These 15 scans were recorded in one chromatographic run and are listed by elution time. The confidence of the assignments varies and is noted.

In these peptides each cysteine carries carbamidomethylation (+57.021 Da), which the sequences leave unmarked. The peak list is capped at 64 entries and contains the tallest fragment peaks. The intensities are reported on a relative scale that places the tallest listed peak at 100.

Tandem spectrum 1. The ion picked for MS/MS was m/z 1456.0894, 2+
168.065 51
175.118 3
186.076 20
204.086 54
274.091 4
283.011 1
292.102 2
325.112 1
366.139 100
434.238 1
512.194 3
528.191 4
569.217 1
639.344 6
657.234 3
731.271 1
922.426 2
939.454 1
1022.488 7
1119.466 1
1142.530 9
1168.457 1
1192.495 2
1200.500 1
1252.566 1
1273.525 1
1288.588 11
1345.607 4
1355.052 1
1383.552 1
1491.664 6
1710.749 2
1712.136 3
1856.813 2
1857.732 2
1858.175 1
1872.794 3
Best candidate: ANDTSYIR carrying about 1972 Da of N-glycan of unsettled composition 0.90
Assignments:
168.065 51 HexNAc-2H2O
175.118 3 y1
186.076 20 HexNAc-H2O
204.086 54 HexNAc
274.091 4 ?
283.011 1 ?
292.102 2 ?
325.112 1 ?
366.139 100 HexHexNAc
434.238 1 y3-NH3
512.194 3 HexHexNAcFuc
528.191 4 Hex2HexNAc
569.217 1 ?
639.344 6 y5
657.234 3 ?
731.271 1 ?
922.426 2 ?
939.454 1 Y0
1022.488 7 ?
1119.466 1 ?
1142.530 9 Y1
1168.457 1 ?
1192.495 2 ?
1200.500 1 ?
1252.566 1 ?
1273.525 1 ?
1288.588 11 Y1+Fuc
1345.607 4 Y2
1355.052 1 ?
1383.552 1 ?
1491.664 6 Y2+Fuc
1710.749 2 ?
1712.136 3 ?
1856.813 2 ?
1857.732 2 ?
1858.175 1 ?
1872.794 3 ?

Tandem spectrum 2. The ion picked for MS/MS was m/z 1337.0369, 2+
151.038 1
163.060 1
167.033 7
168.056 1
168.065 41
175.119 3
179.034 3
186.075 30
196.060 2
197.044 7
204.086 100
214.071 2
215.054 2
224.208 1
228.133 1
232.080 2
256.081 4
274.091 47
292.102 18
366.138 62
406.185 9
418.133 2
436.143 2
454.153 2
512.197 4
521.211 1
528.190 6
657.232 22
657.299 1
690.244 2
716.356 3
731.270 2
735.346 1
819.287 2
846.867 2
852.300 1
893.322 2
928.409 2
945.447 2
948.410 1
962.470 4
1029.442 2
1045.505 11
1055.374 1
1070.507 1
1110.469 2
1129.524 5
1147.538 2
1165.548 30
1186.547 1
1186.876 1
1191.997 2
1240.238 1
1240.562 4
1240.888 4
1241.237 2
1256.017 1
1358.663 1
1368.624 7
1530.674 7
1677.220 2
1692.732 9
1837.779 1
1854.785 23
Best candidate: NITLDCAR carrying about 1711 Da of N-glycan of unsettled composition 0.90
Assignments:
151.038 1 ?
163.060 1 ?
167.033 7 ?
168.056 1 ?
168.065 41 HexNAc-2H2O
175.119 3 y1
179.034 3 ?
186.075 30 HexNAc-H2O
196.060 2 ?
197.044 7 ?
204.086 100 HexNAc
214.071 2 ?
215.054 2 ?
224.208 1 ?
228.133 1 b2
232.080 2 ?
256.081 4 ?
274.091 47 NeuAc-H2O
292.102 18 NeuAc
366.138 62 HexHexNAc
406.185 9 y3
418.133 2 ?
436.143 2 ?
454.153 2 ?
512.197 4 ?
521.211 1 y4
528.190 6 Hex2HexNAc
657.232 22 HexHexNAcNeuAc
657.299 1 ?
690.244 2 ?
716.356 3 ?
731.270 2 ?
735.346 1 y6
819.287 2 ?
846.867 2 Y4²⁺
852.300 1 ?
893.322 2 ?
928.409 2 ?
945.447 2 ?
948.410 1 ?
962.470 4 Y0
1029.442 2 ?
1045.505 11 ?
1055.374 1 ?
1070.507 1 ?
1110.469 2 ?
1129.524 5 ?
1147.538 2 ?
1165.548 30 Y1
1186.547 1 ?
1186.876 1 ?
1191.997 2 ?
1240.238 1 ?
1240.562 4 ?
1240.888 4 ?
1241.237 2 ?
1256.017 1 ?
1358.663 1 ?
1368.624 7 Y2
1530.674 7 Y3
1677.220 2 ?
1692.732 9 Y4
1837.779 1 ?
1854.785 23 Y5

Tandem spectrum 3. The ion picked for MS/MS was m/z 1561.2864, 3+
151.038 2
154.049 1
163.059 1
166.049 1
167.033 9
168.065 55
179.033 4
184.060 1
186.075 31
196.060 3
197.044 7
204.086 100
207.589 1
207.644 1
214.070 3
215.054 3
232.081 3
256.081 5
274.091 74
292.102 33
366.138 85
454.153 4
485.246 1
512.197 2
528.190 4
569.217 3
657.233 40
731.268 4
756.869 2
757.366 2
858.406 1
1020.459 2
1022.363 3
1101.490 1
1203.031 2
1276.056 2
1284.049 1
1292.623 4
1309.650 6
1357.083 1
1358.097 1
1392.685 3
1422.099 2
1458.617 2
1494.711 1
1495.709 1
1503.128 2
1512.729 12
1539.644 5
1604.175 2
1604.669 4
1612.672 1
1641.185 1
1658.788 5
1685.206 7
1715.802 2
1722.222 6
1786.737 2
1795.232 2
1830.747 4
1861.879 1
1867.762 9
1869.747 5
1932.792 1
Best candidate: YLYLASN(HexNAc6Hex7Fuc1NeuAc3)HSNK 0.90
Assignments:
151.038 2 ?
154.049 1 ?
163.059 1 ?
166.049 1 ?
167.033 9 ?
168.065 55 HexNAc-2H2O
179.033 4 ?
184.060 1 ?
186.075 31 HexNAc-H2O
196.060 3 ?
197.044 7 ?
204.086 100 HexNAc
207.589 1 ?
207.644 1 ?
214.070 3 ?
215.054 3 ?
232.081 3 ?
256.081 5 ?
274.091 74 NeuAc-H2O
292.102 33 NeuAc
366.138 85 HexHexNAc
454.153 4 ?
485.246 1 y4
512.197 2 HexHexNAcFuc
528.190 4 Hex2HexNAc
569.217 3 ?
657.233 40 HexHexNAcNeuAc
731.268 4 ?
756.869 2 Y1²⁺
757.366 2 y7
858.406 1 Y2²⁺
1020.459 2 Y4²⁺
1022.363 3 ?
1101.490 1 Y5²⁺
1203.031 2 ?
1276.056 2 ?
1284.049 1 ?
1292.623 4 ?
1309.650 6 Y0
1357.083 1 ?
1358.097 1 ?
1392.685 3 ?
1422.099 2 ?
1458.617 2 ?
1494.711 1 ?
1495.709 1 ?
1503.128 2 ?
1512.729 12 Y1
1539.644 5 ?
1604.175 2 ?
1604.669 4 ?
1612.672 1 ?
1641.185 1 ?
1658.788 5 Y1+Fuc
1685.206 7 ?
1715.802 2 Y2
1722.222 6 ?
1786.737 2 ?
1795.232 2 ?
1830.747 4 ?
1861.879 1 Y2+Fuc
1867.762 9 ?
1869.747 5 ?
1932.792 1 ?

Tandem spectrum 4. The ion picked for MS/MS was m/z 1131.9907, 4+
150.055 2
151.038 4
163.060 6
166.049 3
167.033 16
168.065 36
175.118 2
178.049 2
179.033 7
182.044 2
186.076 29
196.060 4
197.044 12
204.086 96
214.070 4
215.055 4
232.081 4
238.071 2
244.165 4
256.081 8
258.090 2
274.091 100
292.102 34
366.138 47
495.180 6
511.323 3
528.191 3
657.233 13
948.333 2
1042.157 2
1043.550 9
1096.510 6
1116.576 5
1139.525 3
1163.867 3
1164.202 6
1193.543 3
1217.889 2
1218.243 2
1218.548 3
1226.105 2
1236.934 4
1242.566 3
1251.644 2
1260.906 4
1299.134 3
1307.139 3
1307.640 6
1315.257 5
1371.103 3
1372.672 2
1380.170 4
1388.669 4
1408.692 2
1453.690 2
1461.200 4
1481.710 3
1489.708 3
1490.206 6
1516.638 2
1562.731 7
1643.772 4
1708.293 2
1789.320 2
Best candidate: unassigned

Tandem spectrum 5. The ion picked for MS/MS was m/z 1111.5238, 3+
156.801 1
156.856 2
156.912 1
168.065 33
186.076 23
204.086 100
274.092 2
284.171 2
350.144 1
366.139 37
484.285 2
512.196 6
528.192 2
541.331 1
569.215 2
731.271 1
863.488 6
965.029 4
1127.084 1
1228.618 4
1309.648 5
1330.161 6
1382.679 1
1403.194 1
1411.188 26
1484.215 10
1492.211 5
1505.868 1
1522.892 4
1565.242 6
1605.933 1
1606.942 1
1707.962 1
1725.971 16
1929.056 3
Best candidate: VVTVAALGTN(HexNAc5Hex4Fuc1)ISIHK 0.90
Assignments:
156.801 1 ?
156.856 2 ?
156.912 1 ?
168.065 33 HexNAc-2H2O
186.076 23 HexNAc-H2O
204.086 100 HexNAc
274.092 2 ?
284.171 2 y2
350.144 1 ?
366.139 37 HexHexNAc
484.285 2 y4
512.196 6 HexHexNAcFuc
528.192 2 Hex2HexNAc
541.331 1 b6
569.215 2 ?
731.271 1 ?
863.488 6 Y1²⁺
965.029 4 Y2²⁺
1127.084 1 Y4²⁺
1228.618 4 ?
1309.648 5 ?
1330.161 6 ?
1382.679 1 ?
1403.194 1 ?
1411.188 26 ?
1484.215 10 ?
1492.211 5 ?
1505.868 1 ?
1522.892 4 Y0
1565.242 6 ?
1605.933 1 ?
1606.942 1 ?
1707.962 1 ?
1725.971 16 Y1
1929.056 3 Y2

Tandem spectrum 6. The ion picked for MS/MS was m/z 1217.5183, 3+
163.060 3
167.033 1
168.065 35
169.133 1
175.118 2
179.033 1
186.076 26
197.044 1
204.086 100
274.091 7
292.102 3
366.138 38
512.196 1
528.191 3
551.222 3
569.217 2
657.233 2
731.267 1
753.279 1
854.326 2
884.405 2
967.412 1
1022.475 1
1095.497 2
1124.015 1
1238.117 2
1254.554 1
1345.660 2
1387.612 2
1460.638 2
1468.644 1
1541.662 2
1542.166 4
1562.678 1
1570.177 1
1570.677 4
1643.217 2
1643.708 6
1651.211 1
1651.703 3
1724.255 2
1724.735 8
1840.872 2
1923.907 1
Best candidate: YLPVNSSLLTSDCSER, glycosylated (about 1810 Da of glycan, composition uncertain) 0.90
Assignments:
163.060 3 ?
167.033 1 ?
168.065 35 HexNAc-2H2O
169.133 1 ?
175.118 2 y1
179.033 1 ?
186.076 26 HexNAc-H2O
197.044 1 ?
204.086 100 HexNAc
274.091 7 ?
292.102 3 ?
366.138 38 HexHexNAc
512.196 1 HexHexNAcFuc
528.191 3 Hex2HexNAc
551.222 3 y4
569.217 2 ?
657.233 2 ?
731.267 1 ?
753.279 1 y6
854.326 2 y7
884.405 2 ?
967.412 1 y8
1022.475 1 Y1²⁺
1095.497 2 Y1+Fuc²⁺
1124.015 1 Y2²⁺
1238.117 2 ?
1254.554 1 y11
1345.660 2 ?
1387.612 2 ?
1460.638 2 ?
1468.644 1 ?
1541.662 2 ?
1542.166 4 ?
1562.678 1 ?
1570.177 1 ?
1570.677 4 ?
1643.217 2 ?
1643.708 6 ?
1651.211 1 ?
1651.703 3 ?
1724.255 2 ?
1724.735 8 ?
1840.872 2 Y0
1923.907 1 ?

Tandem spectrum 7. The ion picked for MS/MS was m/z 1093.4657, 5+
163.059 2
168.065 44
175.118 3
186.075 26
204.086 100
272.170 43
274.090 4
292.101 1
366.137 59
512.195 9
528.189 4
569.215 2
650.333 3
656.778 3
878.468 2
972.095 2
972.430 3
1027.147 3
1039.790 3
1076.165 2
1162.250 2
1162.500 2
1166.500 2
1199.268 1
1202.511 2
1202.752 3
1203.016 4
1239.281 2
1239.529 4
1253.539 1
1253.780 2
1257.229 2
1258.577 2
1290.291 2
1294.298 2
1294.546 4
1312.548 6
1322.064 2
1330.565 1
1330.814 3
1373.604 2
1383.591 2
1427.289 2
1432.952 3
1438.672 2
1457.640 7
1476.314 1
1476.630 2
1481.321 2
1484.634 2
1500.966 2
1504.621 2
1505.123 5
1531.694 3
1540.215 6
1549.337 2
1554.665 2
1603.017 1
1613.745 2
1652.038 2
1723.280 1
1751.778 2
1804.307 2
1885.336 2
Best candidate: unknown

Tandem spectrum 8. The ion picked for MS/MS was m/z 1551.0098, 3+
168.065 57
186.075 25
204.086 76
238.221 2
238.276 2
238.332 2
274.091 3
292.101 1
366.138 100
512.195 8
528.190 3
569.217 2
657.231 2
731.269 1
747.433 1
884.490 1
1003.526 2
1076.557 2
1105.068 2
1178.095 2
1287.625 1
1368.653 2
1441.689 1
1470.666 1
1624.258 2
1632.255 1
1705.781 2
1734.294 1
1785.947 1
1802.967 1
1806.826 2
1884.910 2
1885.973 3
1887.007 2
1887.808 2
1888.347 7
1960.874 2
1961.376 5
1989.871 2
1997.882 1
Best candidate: no confident match

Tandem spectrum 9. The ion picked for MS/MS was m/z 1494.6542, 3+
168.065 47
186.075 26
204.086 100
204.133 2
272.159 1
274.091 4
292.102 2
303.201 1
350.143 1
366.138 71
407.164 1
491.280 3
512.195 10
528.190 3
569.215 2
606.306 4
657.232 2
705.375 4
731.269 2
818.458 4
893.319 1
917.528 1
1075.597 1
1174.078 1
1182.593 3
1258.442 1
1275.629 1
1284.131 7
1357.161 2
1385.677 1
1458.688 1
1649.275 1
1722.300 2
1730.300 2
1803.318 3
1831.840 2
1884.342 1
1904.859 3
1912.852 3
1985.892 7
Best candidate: GLTLQNSQWM(ox)NGTVIVDSTVGK carrying about 2118 Da of N-glycan of unsettled composition 0.90
Assignments:
168.065 47 HexNAc-2H2O
186.075 26 HexNAc-H2O
204.086 100 HexNAc
204.133 2 y2
272.159 1 b3
274.091 4 ?
292.102 2 ?
303.201 1 y3
350.143 1 ?
366.138 71 HexHexNAc
407.164 1 ?
491.280 3 y5
512.195 10 HexHexNAcFuc
528.190 3 Hex2HexNAc
569.215 2 ?
606.306 4 y6
657.232 2 ?
705.375 4 y7
731.269 2 ?
818.458 4 y8
893.319 1 ?
917.528 1 y9
1075.597 1 y11
1174.078 1 ?
1182.593 3 Y0²⁺
1258.442 1 ?
1275.629 1 ?
1284.131 7 Y1²⁺
1357.161 2 Y1+Fuc²⁺
1385.677 1 Y2²⁺
1458.688 1 Y2+Fuc²⁺
1649.275 1 ?
1722.300 2 ?
1730.300 2 ?
1803.318 3 ?
1831.840 2 ?
1884.342 1 ?
1904.859 3 ?
1912.852 3 ?
1985.892 7 ?

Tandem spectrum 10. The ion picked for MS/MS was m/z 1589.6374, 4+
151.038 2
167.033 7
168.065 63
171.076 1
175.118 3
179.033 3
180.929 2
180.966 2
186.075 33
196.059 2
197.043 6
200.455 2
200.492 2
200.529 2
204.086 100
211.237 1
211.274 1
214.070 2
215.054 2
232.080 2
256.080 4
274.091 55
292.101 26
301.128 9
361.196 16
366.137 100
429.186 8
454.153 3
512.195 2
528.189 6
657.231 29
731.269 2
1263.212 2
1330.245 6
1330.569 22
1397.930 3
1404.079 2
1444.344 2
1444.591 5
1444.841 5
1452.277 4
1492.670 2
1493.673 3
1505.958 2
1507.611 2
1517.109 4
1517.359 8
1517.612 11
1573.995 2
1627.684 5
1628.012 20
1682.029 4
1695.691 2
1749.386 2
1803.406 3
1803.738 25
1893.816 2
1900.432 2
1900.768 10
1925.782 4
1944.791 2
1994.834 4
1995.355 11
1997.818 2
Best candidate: none found

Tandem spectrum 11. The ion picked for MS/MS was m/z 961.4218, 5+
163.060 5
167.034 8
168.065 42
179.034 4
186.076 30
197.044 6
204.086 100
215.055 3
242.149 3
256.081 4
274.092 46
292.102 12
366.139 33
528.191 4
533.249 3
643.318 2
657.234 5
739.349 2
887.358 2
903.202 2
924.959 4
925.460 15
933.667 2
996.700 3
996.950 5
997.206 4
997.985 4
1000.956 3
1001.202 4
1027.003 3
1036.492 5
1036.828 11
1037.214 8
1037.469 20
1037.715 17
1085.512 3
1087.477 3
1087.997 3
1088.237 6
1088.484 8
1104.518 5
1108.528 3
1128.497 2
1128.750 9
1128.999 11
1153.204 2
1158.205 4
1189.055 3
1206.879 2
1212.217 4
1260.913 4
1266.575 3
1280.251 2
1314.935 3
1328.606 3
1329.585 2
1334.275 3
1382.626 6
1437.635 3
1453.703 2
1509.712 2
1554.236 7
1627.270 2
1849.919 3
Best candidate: unidentified

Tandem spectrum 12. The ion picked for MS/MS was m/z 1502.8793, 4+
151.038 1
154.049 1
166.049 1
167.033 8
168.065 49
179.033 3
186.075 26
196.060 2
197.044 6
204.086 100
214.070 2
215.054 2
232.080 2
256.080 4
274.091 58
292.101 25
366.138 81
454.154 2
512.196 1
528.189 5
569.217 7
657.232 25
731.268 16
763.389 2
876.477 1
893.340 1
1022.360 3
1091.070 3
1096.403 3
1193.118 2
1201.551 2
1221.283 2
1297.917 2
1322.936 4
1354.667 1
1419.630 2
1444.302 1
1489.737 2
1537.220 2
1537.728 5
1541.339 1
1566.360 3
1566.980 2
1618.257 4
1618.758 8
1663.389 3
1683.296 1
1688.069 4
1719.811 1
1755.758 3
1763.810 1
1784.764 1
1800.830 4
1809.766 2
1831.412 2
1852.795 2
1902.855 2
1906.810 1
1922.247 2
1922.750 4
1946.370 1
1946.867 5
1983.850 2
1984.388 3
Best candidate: no peptide assigned

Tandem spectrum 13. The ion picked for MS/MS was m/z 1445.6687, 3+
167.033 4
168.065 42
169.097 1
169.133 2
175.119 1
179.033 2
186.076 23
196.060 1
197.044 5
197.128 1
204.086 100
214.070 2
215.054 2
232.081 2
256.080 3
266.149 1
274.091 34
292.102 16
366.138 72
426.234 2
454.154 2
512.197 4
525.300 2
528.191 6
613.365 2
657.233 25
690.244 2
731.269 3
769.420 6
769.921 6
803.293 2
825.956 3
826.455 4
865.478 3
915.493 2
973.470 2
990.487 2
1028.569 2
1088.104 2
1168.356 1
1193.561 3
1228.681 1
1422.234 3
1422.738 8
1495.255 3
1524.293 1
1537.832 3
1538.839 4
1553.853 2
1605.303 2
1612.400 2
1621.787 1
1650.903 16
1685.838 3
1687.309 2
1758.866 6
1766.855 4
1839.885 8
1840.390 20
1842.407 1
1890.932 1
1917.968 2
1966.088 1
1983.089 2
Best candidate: SN(HexNAc3Hex4Fuc1NeuAc1)YTPITNVPPEVTVLTNSPVELR 0.90
Assignments:
167.033 4 ?
168.065 42 HexNAc-2H2O
169.097 1 ?
169.133 2 int VP-CO
175.119 1 y1
179.033 2 ?
186.076 23 HexNAc-H2O
196.060 1 ?
197.044 5 ?
197.128 1 int VP
204.086 100 HexNAc
214.070 2 ?
215.054 2 ?
232.081 2 ?
256.080 3 ?
266.149 1 ?
274.091 34 NeuAc-H2O
292.102 16 NeuAc
366.138 72 HexHexNAc
426.234 2 int PITN
454.154 2 ?
512.197 4 HexHexNAcFuc
525.300 2 int PITNV
528.191 6 Hex2HexNAc
613.365 2 y5
657.233 25 HexHexNAcNeuAc
690.244 2 ?
731.269 3 ?
769.420 6 ?
769.921 6 ?
803.293 2 ?
825.956 3 y15²⁺
826.455 4 y15²⁺ isotope
865.478 3 ?
915.493 2 y8
973.470 2 b9-NH3
990.487 2 b9
1028.569 2 y9
1088.104 2 y20²⁺
1168.356 1 ?
1193.561 3 ?
1228.681 1 y11
1422.234 3 Y1²⁺
1422.738 8 Y1²⁺ isotope
1495.255 3 Y1+Fuc²⁺
1524.293 1 ?
1537.832 3 ?
1538.839 4 ?
1553.853 2 y14
1605.303 2 ?
1612.400 2 ?
1621.787 1 ?
1650.903 16 y15
1685.838 3 Y4²⁺
1687.309 2 ?
1758.866 6 ?
1766.855 4 Y5²⁺
1839.885 8 ?
1840.390 20 ?
1842.407 1 ?
1890.932 1 ?
1917.968 2 ?
1966.088 1 ?
1983.089 2 ?

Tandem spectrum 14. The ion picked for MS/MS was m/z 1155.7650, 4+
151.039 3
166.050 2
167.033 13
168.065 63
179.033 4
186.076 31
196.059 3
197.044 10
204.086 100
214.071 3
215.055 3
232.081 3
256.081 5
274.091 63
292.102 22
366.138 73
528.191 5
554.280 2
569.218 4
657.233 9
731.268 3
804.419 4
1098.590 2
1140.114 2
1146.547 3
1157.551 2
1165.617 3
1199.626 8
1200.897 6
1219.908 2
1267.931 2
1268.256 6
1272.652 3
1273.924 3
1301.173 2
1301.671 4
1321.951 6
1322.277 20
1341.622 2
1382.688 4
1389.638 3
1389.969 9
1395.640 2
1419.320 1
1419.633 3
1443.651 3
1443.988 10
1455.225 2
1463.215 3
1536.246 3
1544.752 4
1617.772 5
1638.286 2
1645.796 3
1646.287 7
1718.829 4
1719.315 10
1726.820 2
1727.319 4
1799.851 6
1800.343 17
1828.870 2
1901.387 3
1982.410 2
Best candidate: not identified

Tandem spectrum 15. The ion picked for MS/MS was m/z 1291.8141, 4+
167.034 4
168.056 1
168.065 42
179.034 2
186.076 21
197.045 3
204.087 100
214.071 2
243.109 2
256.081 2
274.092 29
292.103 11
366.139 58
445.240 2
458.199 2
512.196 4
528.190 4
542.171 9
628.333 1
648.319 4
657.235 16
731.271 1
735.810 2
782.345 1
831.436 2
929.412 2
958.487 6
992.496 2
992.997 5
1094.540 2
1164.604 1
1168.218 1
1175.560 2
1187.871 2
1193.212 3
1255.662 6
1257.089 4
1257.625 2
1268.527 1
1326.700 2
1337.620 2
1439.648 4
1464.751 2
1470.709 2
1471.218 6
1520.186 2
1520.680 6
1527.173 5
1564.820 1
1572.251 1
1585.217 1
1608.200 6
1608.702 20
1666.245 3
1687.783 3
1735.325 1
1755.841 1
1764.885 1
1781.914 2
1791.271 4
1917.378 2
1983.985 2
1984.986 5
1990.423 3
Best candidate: NPNNDQVFPN(HexNAc5Hex6Fuc1NeuAc1)GTLAPSIPIWGGSWR picked at isotope +2 0.90
Assignments:
167.034 4 ?
168.056 1 ?
168.065 42 HexNAc-2H2O
179.034 2 ?
186.076 21 HexNAc-H2O
197.045 3 ?
204.087 100 HexNAc
214.071 2 ?
243.109 2 ?
256.081 2 ?
274.092 29 NeuAc-H2O
292.103 11 NeuAc
366.139 58 HexHexNAc
445.240 2 ?
458.199 2 ?
512.196 4 HexHexNAcFuc
528.190 4 Hex2HexNAc
542.171 9 ?
628.333 1 y11²⁺
648.319 4 ?
657.235 16 HexHexNAcNeuAc
731.271 1 ?
735.810 2 ?
782.345 1 b7
831.436 2 ?
929.412 2 b8
958.487 6 y8
992.496 2 ?
992.997 5 ?
1094.540 2 ?
1164.604 1 ?
1168.218 1 ?
1175.560 2 ?
1187.871 2 ?
1193.212 3 ?
1255.662 6 y11
1257.089 4 ?
1257.625 2 ?
1268.527 1 ?
1326.700 2 y12
1337.620 2 ?
1439.648 4 ?
1464.751 2 ?
1470.709 2 Y1²⁺
1471.218 6 Y1²⁺ isotope
1520.186 2 ?
1520.680 6 ?
1527.173 5 ?
1564.820 1 ?
1572.251 1 Y2²⁺
1585.217 1 ?
1608.200 6 ?
1608.702 20 ?
1666.245 3 ?
1687.783 3 ?
1735.325 1 ?
1755.841 1 ?
1764.885 1 ?
1781.914 2 ?
1791.271 4 ?
1917.378 2 ?
1983.985 2 ?
1984.986 5 ?
1990.423 3 ?

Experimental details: Protease used: trypsin. Dissociation method: HCD.